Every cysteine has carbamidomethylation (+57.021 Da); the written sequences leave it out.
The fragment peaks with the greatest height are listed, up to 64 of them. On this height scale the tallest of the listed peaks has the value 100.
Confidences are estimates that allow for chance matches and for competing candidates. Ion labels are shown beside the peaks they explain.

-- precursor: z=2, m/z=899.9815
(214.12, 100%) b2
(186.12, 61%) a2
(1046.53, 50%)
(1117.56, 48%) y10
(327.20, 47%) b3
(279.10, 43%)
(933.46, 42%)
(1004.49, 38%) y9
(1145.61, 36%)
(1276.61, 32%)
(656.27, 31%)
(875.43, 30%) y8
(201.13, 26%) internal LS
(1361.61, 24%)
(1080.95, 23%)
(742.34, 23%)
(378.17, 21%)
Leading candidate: NVILNQLEADLNDLSK, 0.90
PTMs: none; Molecular formula: C77H131N21O28; Share of listed intensity explained: 52%; Cleavages seen: 5 of 15; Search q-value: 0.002; Stretches of unproven order: N1-V2, L4-Q6, A9-K16

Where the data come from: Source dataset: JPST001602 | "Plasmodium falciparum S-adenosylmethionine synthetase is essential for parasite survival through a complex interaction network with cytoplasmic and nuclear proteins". Digested with trypsin. Ions fragmented via HCD.